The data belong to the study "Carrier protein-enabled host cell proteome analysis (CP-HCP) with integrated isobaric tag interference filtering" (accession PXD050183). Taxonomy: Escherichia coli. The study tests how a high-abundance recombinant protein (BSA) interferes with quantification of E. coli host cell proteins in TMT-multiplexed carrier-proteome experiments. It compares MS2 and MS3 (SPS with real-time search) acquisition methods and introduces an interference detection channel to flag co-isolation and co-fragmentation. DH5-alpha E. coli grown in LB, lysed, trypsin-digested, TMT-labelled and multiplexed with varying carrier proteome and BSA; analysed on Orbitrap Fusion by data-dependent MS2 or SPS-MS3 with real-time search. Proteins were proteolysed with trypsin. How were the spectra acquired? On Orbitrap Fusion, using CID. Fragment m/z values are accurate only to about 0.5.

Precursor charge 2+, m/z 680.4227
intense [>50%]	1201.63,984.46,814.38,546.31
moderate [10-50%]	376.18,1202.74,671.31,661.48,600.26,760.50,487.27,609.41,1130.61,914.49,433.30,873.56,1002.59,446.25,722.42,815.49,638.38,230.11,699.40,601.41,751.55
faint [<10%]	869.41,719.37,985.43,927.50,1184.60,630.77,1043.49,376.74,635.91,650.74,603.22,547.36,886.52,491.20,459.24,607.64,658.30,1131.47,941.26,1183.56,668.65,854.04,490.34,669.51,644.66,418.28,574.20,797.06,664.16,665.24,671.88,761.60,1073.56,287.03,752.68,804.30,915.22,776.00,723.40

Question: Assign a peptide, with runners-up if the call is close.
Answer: [TMT6plex]-GAEIVDLGK[TMT6plex] (confidence 99%)

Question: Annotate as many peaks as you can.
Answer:
  376.18 y1
  433.30 y2
  546.31 y3
  661.48 y4
  760.50 y5
  873.56 y6
  1002.59 y7
  1073.56 y8
  487.27 b3
  600.26 b4
  699.40 b5
  814.38 b6
  927.50 b7
  984.46 b8
  459.24 a3
  671.31 precursor-18^2+
  547.36 y3 iso1
  761.60 y5 iso1
  815.49 b6 iso1
  985.43 b8 iso1